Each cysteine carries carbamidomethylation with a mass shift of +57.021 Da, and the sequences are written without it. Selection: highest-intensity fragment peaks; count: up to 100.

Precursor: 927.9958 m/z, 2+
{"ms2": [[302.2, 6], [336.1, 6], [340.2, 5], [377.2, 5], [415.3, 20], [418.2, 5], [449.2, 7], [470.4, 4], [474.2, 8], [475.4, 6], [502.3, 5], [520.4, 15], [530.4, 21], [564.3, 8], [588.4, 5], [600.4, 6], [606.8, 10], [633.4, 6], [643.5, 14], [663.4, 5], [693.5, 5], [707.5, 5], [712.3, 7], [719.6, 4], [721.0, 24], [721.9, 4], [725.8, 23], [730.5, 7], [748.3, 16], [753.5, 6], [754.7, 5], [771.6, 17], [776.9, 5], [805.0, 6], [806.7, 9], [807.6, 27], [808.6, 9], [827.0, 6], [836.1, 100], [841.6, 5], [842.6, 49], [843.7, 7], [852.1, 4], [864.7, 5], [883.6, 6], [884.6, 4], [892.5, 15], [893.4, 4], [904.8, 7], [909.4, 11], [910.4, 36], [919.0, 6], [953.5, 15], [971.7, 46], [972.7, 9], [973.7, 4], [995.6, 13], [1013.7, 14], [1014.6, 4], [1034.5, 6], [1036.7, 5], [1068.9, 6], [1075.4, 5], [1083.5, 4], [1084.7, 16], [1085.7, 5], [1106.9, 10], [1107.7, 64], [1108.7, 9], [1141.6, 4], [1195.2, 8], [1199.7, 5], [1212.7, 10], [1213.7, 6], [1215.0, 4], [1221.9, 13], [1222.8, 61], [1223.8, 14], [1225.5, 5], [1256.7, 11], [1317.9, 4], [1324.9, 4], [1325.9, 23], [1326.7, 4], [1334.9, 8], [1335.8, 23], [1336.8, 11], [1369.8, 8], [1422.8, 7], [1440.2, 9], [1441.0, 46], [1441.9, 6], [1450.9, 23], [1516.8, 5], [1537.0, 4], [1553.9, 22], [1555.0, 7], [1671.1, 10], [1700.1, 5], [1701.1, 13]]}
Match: ALGYDIDK(+8)EAQIDLFK(+8)
Reliability: almost certain
Alternative assignments: none close
Modifications: a heavy SILAC label on K8 and a heavy SILAC label on K16 | Theoretical neutral mass: 1853.9746 Da | Mass error: +1.3 ppm | Matched intensity: 66% | Bonds covered: 15 of 15 | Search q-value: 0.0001 | From protein: 2-isopropylmalate synthase (leuA, A6QIQ3) | Organism: Staphylococcus aureus
What each peak is: 836.1 = y14^2 | 1107.7 = y9 | 1222.8 = y10 | 842.6 = y7 | 971.7 = y8 | 1441.0 = b13 | 807.6 = y13^2 | 721.0 = b13^2 | 1325.9 = b12 | 1450.9 = y12 | 1335.8 = y11 | 1553.9 = b14 | 530.4 = y4 | 415.3 = y3 | 771.6 = y6 | 1084.7 = b10 | 892.5 = y15^2 | 520.4 = b5 | 643.5 = y5 | 1223.8 = y10 13C | 1013.7 = b9 | 995.6 = b9-H2O | 1701.1 = b15 | 1336.8 = y11 13C | 1671.1 = y14 | 1212.7 = b11 | 1108.7 = y9 13C | 972.7 = y8 13C | 730.5 = b7-H2O | 1555.0 = b14 13C | 1422.8 = b13-H2O | 843.7 = y7 13C | 633.4 = b6 | 753.5 = y6-H2O | 302.2 = y2 | 1441.9 = b13 13C | 1213.7 = b11 13C | 377.2 = a4 | 1085.7 = b10 13C | 502.3 = b5-H2O | 1014.6 = b9 13C | 1317.9 = y11-H2O

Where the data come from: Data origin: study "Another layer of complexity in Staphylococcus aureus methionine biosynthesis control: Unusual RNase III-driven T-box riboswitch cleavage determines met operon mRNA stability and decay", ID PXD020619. Source organism: Staphylococcus aureus subsp. aureus str. Newman. Protein cleavage by trypsin. Fragmented using CID. Fragment m/z values are accurate only to about 0.5.